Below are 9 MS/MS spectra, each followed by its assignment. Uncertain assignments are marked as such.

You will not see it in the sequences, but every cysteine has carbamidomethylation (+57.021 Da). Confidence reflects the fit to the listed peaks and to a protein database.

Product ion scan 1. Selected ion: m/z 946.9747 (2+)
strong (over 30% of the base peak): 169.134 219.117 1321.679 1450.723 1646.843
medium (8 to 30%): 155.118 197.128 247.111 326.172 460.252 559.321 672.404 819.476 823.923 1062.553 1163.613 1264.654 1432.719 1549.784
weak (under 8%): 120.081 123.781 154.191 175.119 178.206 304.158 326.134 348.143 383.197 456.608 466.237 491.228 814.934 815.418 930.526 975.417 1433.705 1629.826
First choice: M(ox)VPVEGTTDQFLVGVER [confident]
Ion assignments:
m/z 175.119: y1
m/z 304.158: y2
m/z 460.252: y4
m/z 559.321: y5
m/z 672.404: y6
m/z 819.476: y7
m/z 1062.553: y9
m/z 1163.613: y10
m/z 1264.654: y11
m/z 1321.679: y12
m/z 1450.723: y13
m/z 1549.784: y14
m/z 1646.843: y15
m/z 823.923: y15²⁺
m/z 247.111: b2
m/z 1433.705: b13
m/z 1432.719: y13-H2O
m/z 1629.826: y15-NH3
m/z 815.418: y15-NH3²⁺
m/z 219.117: a2
m/z 169.134: VP-CO internal
m/z 197.128: VP internal
m/z 326.172: PVE internal
m/z 120.081: Imm-F

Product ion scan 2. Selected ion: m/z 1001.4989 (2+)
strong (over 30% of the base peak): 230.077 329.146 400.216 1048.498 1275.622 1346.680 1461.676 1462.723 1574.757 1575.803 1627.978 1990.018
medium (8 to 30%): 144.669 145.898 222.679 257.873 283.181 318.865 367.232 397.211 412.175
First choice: VN(deam)NVLDANLDEMVQAISR [possible]; else VNN(deam)VLDANLDEMVQAISR [unlikely]
Ion assignments for the first candidate:
m/z 1048.498: y9
m/z 1275.622: y11
m/z 1346.680: y12
m/z 1461.676: y13
m/z 1574.757: y14
m/z 329.146: b3
m/z 400.216: QAIS internal

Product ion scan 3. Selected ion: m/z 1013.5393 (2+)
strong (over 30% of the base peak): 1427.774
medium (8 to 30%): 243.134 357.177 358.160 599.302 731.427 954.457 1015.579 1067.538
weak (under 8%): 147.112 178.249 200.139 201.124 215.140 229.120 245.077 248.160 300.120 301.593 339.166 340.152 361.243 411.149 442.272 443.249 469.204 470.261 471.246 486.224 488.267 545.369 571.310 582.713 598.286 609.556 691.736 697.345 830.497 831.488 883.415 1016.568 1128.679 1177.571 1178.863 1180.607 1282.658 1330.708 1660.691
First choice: LENLQ(deam)PSDLGQVGEAIITK [possible]; else LEN(deam)LQPSDLGQVGEAIITK [possible]
Ion assignments for the first candidate:
m/z 147.112: y1
m/z 248.160: y2
m/z 361.243: y3
m/z 545.369: y5
m/z 731.427: y7
m/z 830.497: y8
m/z 1015.579: y10
m/z 1330.708: y13
m/z 1427.774: y14
m/z 243.134: b2
m/z 357.177: b3
m/z 470.261: b4
m/z 599.302: b5
m/z 339.166: b3-H2O
m/z 340.152: b3-NH3
m/z 215.140: a2
m/z 571.310: a5
m/z 201.124: DL-CO internal
m/z 229.120: DL internal
m/z 300.120: PSD internal
m/z 598.286: PSDLGQ internal

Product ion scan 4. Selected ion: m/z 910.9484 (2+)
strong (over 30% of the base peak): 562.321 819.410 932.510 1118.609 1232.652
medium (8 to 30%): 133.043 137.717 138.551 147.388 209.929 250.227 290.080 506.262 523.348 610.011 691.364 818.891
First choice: ALCENNSVLQEHHLR as its M+1 isotope [probable]
Ion assignments:
m/z 562.321: y4
m/z 691.364: y5
m/z 932.510: y7
m/z 1118.609: y9
m/z 1232.652: y10
m/z 290.080: CE internal
m/z 133.043: Imm-C(cam)

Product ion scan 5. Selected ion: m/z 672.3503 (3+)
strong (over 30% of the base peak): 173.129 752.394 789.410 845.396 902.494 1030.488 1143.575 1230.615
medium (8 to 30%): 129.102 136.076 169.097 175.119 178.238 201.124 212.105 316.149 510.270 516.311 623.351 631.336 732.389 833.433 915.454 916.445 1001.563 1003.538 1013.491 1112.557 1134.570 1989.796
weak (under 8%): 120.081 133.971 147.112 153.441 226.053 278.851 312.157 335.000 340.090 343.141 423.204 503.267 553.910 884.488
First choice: KYPNPMNPAVIGTDVIER as its M+1 isotope [confident]
Ion assignments:
m/z 175.119: y1
m/z 516.311: y4
m/z 631.336: y5
m/z 732.389: y6
m/z 789.410: y7
m/z 902.494: y8
m/z 1001.563: y9
m/z 503.267: b4
m/z 845.396: b7
m/z 423.204: b7²⁺
m/z 1013.491: b9
m/z 1112.557: b10
m/z 884.488: y8-H2O
m/z 169.097: PA internal
m/z 212.105: PN internal
m/z 316.149: TDV internal
m/z 343.141: NPM internal
m/z 136.076: Imm-Y

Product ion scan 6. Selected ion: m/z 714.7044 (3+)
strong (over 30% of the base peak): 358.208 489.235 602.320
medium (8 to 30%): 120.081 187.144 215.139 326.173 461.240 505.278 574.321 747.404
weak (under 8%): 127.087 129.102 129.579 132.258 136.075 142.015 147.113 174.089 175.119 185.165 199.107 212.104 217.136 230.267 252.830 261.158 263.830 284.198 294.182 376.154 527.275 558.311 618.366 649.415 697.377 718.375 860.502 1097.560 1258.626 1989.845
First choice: LTPTIYENFNSIELFPNK as its M+2 isotope [probable]
Ion assignments:
m/z 147.113: y1
m/z 261.158: y2
m/z 358.208: y3
m/z 505.278: y4
m/z 618.366: y5
m/z 747.404: y6
m/z 215.139: b2
m/z 129.102: y1-H2O
m/z 294.182: b3-H2O
m/z 187.144: a2
m/z 284.198: a3
m/z 120.081: Imm-F
m/z 136.075: Imm-Y

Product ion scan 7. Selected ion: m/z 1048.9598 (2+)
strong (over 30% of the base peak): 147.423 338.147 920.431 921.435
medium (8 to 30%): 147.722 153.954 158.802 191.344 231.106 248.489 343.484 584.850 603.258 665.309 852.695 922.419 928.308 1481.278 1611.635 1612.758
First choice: EAHFDSNCITPGTPFMDR as its M+2 isotope [possible]
Ion assignments:
m/z 665.309: y5
m/z 920.431: y8
m/z 338.147: b3
m/z 921.435: y8+i

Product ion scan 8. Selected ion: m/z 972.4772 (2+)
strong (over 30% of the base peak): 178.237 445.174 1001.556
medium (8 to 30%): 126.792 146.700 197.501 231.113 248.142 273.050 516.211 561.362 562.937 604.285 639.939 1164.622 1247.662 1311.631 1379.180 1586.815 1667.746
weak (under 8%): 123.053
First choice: QFEGAVM(ox)YPDEVTSLLK as its M+1 isotope [probable]
Ion assignments:
m/z 561.362: y5
m/z 1001.556: y9
m/z 1164.622: y10
m/z 1311.631: y11
m/z 445.174: b4-NH3
m/z 516.211: b5-NH3
m/z 248.142: a2

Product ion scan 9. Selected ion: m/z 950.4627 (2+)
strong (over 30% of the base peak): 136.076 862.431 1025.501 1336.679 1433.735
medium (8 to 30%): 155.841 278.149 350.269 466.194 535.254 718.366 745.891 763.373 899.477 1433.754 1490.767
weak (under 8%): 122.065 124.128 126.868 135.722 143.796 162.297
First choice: SGYTGPPTLYVIDEQMK as its M+1 isotope [confident]
Ion assignments:
m/z 278.149: y2
m/z 535.254: y4
m/z 763.373: y6
m/z 862.431: y7
m/z 1025.501: y8
m/z 1336.679: y11
m/z 1433.735: y12
m/z 1490.767: y13
m/z 745.891: y13²⁺
m/z 466.194: b5
m/z 136.076: Imm-Y

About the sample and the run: The study covers Spodoptera frugiperda and Trichoplusia ni. Enzymatic digestion was performed using trypsin. These are deconvoluted peaks, so an ion of higher charge, the precursor included, can appear at its 1+ m/z.